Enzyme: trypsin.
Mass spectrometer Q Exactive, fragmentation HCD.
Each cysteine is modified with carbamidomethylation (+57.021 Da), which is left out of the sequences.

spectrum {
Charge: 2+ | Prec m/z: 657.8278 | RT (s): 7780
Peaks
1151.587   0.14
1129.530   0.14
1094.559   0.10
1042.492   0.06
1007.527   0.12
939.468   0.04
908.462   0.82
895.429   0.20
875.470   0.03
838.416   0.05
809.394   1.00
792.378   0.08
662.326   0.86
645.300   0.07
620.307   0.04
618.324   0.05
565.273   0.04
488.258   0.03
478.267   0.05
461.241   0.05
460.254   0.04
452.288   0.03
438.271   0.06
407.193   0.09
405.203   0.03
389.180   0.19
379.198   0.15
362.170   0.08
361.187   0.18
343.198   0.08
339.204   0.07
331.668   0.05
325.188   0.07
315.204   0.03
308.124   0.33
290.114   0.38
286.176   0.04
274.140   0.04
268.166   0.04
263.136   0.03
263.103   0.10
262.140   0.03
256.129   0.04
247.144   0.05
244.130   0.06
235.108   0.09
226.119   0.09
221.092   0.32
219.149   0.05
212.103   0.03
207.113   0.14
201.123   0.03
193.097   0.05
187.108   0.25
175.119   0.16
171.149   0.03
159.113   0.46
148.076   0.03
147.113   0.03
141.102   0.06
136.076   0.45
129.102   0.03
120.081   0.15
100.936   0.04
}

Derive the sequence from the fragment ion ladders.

The uncharged mass of the precursor at m/z 657.8278 (2+) is 1313.641 Da.

Starting from water plus a proton (19.018), the y series reads from the C-terminus:
y1 175.119: +156.101 = R
y? 565.273: +390.154 = residues not identified by this step
y? 662.326: +97.053 = P
y? 809.394: +147.068 = F
y? 908.462: +99.068 = V
y? 1007.527: +99.065 = V
y? 1094.559: +87.032 = S
y? 1151.587: +57.028 = G
Going from the last y ion to the whole peptide (MH+): 163.06 = Y

In the b series, reading runs from the N-terminus and begins at a proton (1.007):
b2 221.092: +220.085 = a gap (could be G + Y, in either order)
b3 308.124: +87.032 = S
b4 407.193: +99.069 = V

Together the steps give YGSVVFP<390.154>R, with each open stretch written as its mass.

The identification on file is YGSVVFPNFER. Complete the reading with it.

NFE weighs 390.154, for the gap of 390.154.
The peptide's calculated mass is 1313.640 Da.

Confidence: 0.99
Peak annotations: 120.081: immonium F, 136.076: immonium Y, 159.113: int(SV-CO), 175.119: y1, 187.108: int(SV), 193.097: a2, 212.103: int(PN), 219.149: int(VF-CO), 221.092: b2, 226.119: int(GSV-H2O), 244.130: int(GSV), 247.144: int(VF), 268.166: int(SVV-H2O), 286.176: int(SVV), 290.114: b3-H2O, 308.124: b3, 331.668: y5++, 343.198: int(GSVV), 379.198: a4, 389.180: b4-H2O, 405.203: y6++, 407.193: b4, 565.273: y4, 645.300: y5-NH3, 662.326: y5, 809.394: y6, 908.462: y7, 1007.527: y8, 1094.559: y9, 1151.587: y10